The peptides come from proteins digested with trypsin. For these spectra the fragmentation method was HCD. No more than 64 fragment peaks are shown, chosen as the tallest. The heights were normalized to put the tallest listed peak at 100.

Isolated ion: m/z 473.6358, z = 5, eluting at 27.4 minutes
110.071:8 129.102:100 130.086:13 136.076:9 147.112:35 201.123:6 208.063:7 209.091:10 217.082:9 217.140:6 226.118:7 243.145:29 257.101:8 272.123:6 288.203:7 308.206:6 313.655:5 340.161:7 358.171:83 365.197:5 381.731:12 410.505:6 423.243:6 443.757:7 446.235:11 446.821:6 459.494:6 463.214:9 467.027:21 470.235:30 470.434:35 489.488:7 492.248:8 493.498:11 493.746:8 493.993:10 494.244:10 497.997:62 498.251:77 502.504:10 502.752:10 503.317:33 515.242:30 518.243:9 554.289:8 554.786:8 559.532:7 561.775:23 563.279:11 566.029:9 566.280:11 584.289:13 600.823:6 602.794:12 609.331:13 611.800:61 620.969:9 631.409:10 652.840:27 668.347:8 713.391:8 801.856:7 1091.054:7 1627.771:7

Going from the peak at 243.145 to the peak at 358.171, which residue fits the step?
The gap amounts to 115.026; the matching residue is aspartate (D) at residue mass 115.027.

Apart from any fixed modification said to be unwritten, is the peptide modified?
No modification to report.

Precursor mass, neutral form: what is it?
It is 2363.143 Da, since (m/z − 1.00728) × 5 gives that value.

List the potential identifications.
NKDEKYNHIDESEMKKVEK
Match confidence: confident, 99%

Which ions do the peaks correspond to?
110.071 = imm. H, 129.102 = y1-H2O, 130.086 = y1-NH3, 136.076 = imm. Y, 147.112 = y1, 226.118 = b2-NH3, 243.145 = b2, 340.161 = b3-H2O, 358.171 = b3, 381.731 = y6++, 470.235 = parent-NH3^5, 470.434 = parent-NH3^5 isotope, 503.317 = y4, 515.242 = b8++, 554.289 = y9++, 554.786 = y9++ isotope, 563.279 = b9-NH3++, 602.794 = y10-H2O++, 611.800 = y10++, 631.409 = y5, 668.347 = y11++, 801.856 = b13++